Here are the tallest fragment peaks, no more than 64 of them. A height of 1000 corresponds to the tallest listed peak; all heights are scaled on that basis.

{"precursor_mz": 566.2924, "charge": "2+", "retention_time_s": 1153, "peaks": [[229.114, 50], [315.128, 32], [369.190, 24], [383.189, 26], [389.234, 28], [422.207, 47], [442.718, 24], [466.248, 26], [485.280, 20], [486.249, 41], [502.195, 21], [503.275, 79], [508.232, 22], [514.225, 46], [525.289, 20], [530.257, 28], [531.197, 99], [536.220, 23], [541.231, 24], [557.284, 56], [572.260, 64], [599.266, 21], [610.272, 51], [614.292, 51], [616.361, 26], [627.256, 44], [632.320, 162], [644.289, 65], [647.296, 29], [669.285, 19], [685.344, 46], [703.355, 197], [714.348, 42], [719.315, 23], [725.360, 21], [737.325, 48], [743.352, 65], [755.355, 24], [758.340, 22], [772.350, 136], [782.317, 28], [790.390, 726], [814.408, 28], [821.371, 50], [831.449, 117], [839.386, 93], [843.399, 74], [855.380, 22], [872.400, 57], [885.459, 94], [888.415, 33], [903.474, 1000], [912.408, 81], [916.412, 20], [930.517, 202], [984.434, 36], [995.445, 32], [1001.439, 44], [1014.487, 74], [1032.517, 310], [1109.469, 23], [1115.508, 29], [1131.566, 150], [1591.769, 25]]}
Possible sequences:
* VELSAENEKL - confident, 99%
Theoretical neutral mass: 1130.5819 Da
Mass error: -10.3 ppm
Share of listed intensity explained: 61%
Bonds covered: 8 of 9
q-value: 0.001
Source protein: CCAAT/enhancer-binding protein delta (CEBPD, P49716)
Residues: 224-233
Organism: Homo sapiens
Neutral mass: 1130.570 Da
Order taken from the database: K9-L10
Explained peaks:
mz,ion
229.114,b2
315.128,AEN internal
389.234,y3
486.249,y4-17
503.275,y4
557.284,parent-18^2+
632.320,y5
685.344,y6-18
703.355,y6
743.352,b7
790.390,y7
855.380,b8-17
872.400,b8
885.459,y8-18
903.474,y8
1014.487,y9-18
1032.517,y9
1131.566,parent

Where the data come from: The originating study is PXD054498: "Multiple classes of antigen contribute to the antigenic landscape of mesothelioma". Sample origin: Homo sapiens. Recorded for this sample: material: pleural effusion cells; clinical group: epithelioid malignant pleural mesothelioma; extract: HLA class I peptides (W6/32 immunoprecipitation). The analysis was done without digesting the sample with a protease. For these measurements the instrument was Bruker Daltonics timsTOF series.